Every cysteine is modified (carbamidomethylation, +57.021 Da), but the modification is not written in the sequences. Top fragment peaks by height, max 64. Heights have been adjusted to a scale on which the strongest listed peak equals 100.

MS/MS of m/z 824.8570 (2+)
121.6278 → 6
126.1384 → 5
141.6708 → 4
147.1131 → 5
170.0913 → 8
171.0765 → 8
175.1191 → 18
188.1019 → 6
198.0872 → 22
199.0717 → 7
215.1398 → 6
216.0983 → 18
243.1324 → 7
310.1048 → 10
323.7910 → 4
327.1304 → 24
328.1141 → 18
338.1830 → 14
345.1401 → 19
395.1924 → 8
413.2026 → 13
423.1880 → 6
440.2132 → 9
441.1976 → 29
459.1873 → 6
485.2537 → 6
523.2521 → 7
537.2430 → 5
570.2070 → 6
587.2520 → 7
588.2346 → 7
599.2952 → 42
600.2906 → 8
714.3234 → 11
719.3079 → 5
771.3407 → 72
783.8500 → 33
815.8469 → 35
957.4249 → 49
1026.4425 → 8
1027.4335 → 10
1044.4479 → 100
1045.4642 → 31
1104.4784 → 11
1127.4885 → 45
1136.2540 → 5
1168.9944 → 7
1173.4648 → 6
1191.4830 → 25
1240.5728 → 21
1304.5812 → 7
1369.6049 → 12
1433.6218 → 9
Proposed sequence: QSELM(+15.99)SWGDNFYR
Estimated confidence: 0.99
Alternative assignments: none close
Calculated monoisotopic mass: 1647.6988 Da; Mass error: +0.4 ppm; Explained intensity: 75%; Bonds covered: 11 of 12; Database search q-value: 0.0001; Neutral mass: 1647.699 Da
Ions assigned: 175.12 is y(1), 338.18 is y(2), 485.25 is y(3), 599.30 is y(4), 714.32 is y(5), 771.34 is y(6), 957.42 is y(7), 1044.45 is y(8), 1191.48 is y(9), 1304.58 is y(10), 1433.62 is y(11), 216.10 is b(2), 345.14 is b(3), 1026.44 is y(8)-H2O, 1027.43 is y(8)-NH3, 1127.49 is y(9)-CH4SO, 1173.46 is y(9)-H2O, 1240.57 is y(10)-CH4SO, 198.09 is b(2)-H2O, 199.07 is b(2)-NH3, 327.13 is b(3)-H2O, 328.11 is b(3)-NH3, 440.21 is b(4)-H2O, 441.20 is b(4)-NH3, 587.25 is b(5)-H2O, 588.23 is b(5)-NH3, 188.10 is a(2), 815.85 is prec-H2O++, 215.14 is internal EL-CO, 243.13 is internal EL

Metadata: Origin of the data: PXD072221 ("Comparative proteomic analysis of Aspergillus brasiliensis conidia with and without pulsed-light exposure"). The sample material stems from Aspergillus brasiliensis CBS 101740. Sample conditions: strain: CBS 101740; material: conidia; treatment: untreated control; dose: 0 J/cm2. Protease for the digest: trypsin. Measured on Q Exactive HF.